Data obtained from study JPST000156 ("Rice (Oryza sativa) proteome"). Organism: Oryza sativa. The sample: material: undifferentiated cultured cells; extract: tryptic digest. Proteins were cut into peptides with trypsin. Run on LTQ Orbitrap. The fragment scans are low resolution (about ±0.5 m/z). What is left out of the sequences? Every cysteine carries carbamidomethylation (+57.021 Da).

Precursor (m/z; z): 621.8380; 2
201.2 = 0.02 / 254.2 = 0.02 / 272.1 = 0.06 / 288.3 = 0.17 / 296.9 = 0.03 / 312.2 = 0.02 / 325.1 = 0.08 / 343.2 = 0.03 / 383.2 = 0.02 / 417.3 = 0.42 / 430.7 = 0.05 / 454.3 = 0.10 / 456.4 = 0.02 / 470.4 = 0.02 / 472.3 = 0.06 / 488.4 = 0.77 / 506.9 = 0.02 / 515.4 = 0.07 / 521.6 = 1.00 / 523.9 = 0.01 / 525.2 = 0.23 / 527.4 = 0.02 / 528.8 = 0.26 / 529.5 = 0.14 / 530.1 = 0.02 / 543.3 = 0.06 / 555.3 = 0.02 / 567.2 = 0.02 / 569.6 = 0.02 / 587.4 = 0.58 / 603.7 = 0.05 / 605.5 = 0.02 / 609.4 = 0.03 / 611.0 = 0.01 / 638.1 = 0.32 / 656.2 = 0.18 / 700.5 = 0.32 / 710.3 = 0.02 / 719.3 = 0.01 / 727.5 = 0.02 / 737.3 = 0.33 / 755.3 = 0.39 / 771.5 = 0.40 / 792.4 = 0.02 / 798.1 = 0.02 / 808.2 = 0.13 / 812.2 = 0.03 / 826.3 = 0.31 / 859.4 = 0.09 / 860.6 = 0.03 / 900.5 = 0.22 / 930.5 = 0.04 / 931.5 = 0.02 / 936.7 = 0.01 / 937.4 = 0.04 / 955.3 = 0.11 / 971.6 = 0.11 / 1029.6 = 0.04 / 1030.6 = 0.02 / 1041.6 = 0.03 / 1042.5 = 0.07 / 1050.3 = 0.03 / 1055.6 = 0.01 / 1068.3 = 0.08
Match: EAAAEALVAELR
Assignment confidence: 0.99
Mods: none
Molecular formula: C53H91N15O19
Explained intensity: 77%
Bonds covered: 9 of 11
Precursor neutral mass: 1241.661 Da
Order taken from the database: E1-A2, L11-R12
Ion assignments: b2 = 201.2, b3-H2O = 254.2, b3 = 272.1, y2 = 288.3, b4-H2O = 325.1, b4 = 343.2, y3 = 417.3, b5-H2O = 454.3, y4-H2O = 470.4, b5 = 472.3, y4 = 488.4, y10++ = 521.6, b6-H2O = 525.2, b6 = 543.3, y5 = 587.4, b7 = 656.2, y6 = 700.5, a8 = 727.5, b8-H2O = 737.3, b8 = 755.3, y7 = 771.5, b9 = 826.3, y8 = 900.5, b10-H2O = 937.4, b10 = 955.3, y9 = 971.6, y10 = 1042.5